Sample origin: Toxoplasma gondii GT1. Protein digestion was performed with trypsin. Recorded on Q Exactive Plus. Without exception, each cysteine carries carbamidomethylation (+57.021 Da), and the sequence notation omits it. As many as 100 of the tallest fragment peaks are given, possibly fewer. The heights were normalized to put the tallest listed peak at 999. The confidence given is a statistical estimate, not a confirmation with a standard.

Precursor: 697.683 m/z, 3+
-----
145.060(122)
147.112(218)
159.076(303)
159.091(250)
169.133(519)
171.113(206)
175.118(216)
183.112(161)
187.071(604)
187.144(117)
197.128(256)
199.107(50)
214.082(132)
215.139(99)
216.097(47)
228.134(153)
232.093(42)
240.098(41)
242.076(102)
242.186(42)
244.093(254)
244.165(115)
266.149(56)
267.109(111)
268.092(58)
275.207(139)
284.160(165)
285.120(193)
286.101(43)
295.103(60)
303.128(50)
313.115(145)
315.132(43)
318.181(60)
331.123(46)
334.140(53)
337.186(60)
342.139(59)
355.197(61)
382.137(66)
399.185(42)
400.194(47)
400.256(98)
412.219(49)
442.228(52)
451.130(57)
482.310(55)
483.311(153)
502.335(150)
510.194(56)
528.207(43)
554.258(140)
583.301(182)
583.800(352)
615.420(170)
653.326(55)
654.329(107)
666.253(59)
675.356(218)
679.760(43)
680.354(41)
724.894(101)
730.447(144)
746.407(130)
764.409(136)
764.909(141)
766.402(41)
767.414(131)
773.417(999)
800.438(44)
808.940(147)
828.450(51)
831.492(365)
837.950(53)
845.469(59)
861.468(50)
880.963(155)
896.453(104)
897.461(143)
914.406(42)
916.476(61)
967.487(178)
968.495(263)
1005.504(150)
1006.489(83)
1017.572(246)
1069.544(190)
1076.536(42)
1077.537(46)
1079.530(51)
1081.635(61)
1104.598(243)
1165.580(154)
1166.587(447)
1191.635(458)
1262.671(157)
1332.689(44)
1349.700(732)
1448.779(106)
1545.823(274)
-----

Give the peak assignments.
ion	m/z
y1 +K	147.112
y2 +K	275.207
y4 +NL	502.335
y5 +L	615.420
y6 +D	730.447
y7 +T	831.492
y8 +W	1017.572
y9 +S	1104.598
y10 +S	1191.635
y11 +A	1262.671
y12 +S	1349.700
y12++	675.356
y13 +V	1448.779
y13++	724.894
y14 +P	1545.823
y14++	773.417
y15++ +A	808.940
y17++ +SG	880.963
b2 +AD	187.071
b3 +G	244.093
b4 +S	331.123
y12-NH3	1332.689
y14-H2O++	764.409
y14-NH3++	764.909
y16-H2O++	828.450
b4-H2O	313.115
b7-H2O	528.207
a2	159.076
a3	216.097
a4	303.128
internal-GS	145.060
internal-PV-CO	169.133
internal-PV	197.128
internal-GSS-H2O	214.082
internal-LN	228.134
internal-GSS	232.093
internal-LK	242.186
internal-PVS-H2O	266.149
internal-PVS	284.160
internal-APVS	355.197
internal-PVSAS	442.228
immonium W	159.091

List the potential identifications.
ADGSSGAPVSASSWTDLNLKK
Confidence: near certain, 99%
Competing matches: none in contention